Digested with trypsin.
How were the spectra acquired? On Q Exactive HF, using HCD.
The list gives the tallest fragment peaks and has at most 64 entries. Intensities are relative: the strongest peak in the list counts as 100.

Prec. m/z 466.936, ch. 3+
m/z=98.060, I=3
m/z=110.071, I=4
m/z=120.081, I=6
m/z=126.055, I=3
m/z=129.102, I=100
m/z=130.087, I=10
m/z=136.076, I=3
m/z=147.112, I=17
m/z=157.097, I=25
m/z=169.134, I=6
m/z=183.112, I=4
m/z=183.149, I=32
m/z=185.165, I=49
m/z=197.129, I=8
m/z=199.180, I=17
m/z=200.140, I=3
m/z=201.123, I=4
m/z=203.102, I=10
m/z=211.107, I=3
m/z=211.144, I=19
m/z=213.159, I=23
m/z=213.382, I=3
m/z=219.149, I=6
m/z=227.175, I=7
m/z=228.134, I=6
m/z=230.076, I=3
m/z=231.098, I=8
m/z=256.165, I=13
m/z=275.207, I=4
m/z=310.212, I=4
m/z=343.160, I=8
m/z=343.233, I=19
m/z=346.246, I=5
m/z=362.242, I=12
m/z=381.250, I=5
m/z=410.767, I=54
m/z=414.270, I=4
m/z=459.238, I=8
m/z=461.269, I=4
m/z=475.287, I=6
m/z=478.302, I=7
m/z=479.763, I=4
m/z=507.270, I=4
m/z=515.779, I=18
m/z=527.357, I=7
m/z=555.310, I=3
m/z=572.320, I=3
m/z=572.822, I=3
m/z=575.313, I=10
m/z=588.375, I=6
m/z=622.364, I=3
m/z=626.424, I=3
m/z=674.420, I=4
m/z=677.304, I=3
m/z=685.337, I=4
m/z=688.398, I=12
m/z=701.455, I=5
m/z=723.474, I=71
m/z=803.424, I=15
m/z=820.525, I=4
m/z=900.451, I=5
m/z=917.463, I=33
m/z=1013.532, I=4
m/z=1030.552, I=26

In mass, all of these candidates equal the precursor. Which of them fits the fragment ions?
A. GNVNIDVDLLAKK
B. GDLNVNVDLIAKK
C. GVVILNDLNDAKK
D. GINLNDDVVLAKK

C
Ion matches (b and y): 3 for A, 3 for B, 14 for C and 3 for D.

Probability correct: 99%
Fragment annotation:
y1	147.112
y2	275.207
y3	346.246
y4	461.269
y5	575.313
y6	688.398
y7	803.424
y8	917.463
y8++	459.238
y9	1030.552
y9++	515.779
y10++	572.320
b2	157.097
b3	256.165
y1-NH3	130.087
y9-NH3	1013.532
y9-NH3++	507.270
a2	129.102
internal VI-CO	185.165
internal IL-CO	199.180
internal AK	200.140
internal VI	213.159
internal IL	227.175
internal LN	228.134
internal ND	230.076
internal LND	343.160
y10++ iso1	572.822